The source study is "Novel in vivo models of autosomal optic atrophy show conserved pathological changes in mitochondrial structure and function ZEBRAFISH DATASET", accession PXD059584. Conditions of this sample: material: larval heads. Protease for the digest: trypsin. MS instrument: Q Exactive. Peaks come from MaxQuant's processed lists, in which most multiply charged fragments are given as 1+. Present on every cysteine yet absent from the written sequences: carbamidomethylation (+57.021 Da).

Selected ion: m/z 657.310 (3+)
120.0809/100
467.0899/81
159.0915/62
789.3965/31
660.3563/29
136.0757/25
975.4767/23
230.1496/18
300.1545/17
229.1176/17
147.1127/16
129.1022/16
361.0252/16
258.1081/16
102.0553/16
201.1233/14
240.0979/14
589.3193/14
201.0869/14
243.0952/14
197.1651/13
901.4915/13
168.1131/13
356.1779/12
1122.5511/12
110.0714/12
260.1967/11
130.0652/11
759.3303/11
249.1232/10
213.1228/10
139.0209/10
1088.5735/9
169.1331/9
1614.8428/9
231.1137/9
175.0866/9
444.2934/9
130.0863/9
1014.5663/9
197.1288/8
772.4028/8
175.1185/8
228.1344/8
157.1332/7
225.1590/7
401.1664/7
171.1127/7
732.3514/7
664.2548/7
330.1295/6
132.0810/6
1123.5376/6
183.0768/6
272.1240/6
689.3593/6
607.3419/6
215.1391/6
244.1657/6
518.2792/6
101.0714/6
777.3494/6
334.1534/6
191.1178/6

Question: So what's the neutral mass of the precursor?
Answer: From (m/z − 1.00728) × 3 we get 1968.908 Da.

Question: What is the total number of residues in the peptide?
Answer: The peptide has 17 residues.

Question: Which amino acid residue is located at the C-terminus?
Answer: Lysine, symbol K.

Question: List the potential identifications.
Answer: EFSGENLAFWEAAEELK - 99%

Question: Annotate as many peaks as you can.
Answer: 102.0553 -> a(1); 120.0809 -> immonium F; 129.1022 -> y(1)-H2O; 130.0863 -> y(1)-NH3; 147.1127 -> y(1); 159.0915 -> immonium W; 249.1232 -> a(2); 260.1967 -> y(2); 272.1240 -> internal-EAA; 330.1295 -> internal-AEE; 401.1664 -> internal-EAAE; 518.2792 -> y(4); 589.3193 -> y(5); 660.3563 -> y(6); 664.2548 -> b(6); 759.3303 -> b(7)-H2O; 777.3494 -> b(7); 789.3965 -> y(7); 975.4767 -> y(8); 1122.5511 -> y(9)

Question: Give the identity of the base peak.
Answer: It is immonium F at m/z 120.0809: the immonium ion of phenylalanine.